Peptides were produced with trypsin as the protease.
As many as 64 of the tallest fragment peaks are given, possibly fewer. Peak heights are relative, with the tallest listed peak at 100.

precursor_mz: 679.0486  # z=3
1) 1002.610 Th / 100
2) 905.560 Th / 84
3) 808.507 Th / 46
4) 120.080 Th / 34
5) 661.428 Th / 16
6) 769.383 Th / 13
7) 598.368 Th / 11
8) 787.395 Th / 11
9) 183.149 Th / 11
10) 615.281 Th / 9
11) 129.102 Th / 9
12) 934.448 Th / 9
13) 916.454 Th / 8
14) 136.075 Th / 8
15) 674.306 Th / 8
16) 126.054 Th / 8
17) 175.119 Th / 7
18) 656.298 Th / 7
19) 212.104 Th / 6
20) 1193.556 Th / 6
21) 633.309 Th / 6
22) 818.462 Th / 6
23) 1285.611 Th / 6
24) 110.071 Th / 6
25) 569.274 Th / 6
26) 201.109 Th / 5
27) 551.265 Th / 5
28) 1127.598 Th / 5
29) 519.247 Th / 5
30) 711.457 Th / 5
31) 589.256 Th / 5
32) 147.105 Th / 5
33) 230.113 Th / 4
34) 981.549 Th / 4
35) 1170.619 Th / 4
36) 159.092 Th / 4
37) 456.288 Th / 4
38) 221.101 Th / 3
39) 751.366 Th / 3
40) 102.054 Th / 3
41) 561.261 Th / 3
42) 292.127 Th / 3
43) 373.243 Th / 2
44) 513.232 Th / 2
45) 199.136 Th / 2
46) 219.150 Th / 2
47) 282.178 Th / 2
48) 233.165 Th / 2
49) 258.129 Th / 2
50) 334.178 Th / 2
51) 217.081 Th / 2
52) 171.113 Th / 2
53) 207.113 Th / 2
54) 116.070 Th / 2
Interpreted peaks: 175.119 y1+, 456.288 y4+, 598.368 y6+, 711.457 y7+, 808.507 y8+, 905.560 y9+, 1002.610 y10+, 230.113 b2+, 674.306 b8+, 787.395 b9+, 934.448 b10+, 212.104 b2-H2O+, 513.232 b6-NH3+, 656.298 b8-H2O+, 769.383 b9-H2O+, 916.454 b10-H2O+, 171.113 internal GI, 120.080 imm. F
Likeliest peptide: QTGATASGIFVPPPIAAPAIR, very strong, 99%
PTMs: none; Formula: C93H151N25O26; Cleavages seen: 11 of 20; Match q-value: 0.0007; Precursor neutral mass: 2034.124 Da